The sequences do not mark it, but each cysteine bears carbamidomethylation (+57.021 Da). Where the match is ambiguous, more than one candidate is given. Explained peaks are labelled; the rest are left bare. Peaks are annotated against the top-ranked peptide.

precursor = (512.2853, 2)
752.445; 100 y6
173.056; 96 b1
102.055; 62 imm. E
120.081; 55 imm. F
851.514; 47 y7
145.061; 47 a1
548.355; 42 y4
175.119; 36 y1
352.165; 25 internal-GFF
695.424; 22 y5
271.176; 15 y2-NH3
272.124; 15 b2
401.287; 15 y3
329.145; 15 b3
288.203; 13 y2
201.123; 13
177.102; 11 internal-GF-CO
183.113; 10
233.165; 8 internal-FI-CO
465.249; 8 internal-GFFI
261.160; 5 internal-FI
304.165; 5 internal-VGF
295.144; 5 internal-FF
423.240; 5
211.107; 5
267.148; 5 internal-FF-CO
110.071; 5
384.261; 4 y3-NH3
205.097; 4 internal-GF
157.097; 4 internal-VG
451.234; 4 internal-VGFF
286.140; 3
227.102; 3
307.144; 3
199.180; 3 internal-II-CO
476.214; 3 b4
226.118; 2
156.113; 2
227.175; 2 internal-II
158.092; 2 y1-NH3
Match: (carb)-EVGFFIIR (confidence 99%)
Chemical formula: C49H74N12O12
Calculated mass: 1022.5549 Da
Precursor error: +1.1 ppm
From protein: GRB2-related adapter protein 2 (GRAP2, O75791)
Position in protein: 76-83
Observed mass: 1022.556 Da

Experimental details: The biological source of the sample is Homo sapiens. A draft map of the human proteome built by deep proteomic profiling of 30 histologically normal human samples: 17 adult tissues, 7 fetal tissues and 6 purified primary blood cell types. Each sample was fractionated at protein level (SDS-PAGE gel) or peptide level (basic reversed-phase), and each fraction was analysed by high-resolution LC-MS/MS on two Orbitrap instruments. Sample details: clinical group: histologically normal; time: adult; material: CD4+ T cells; extract: basic reversed-phase peptide fractionation; method: basic reversed-phase fractionation, LTQ Orbitrap Velos; fraction: 01. Digestion protease: trypsin. Fragmentation = HCD.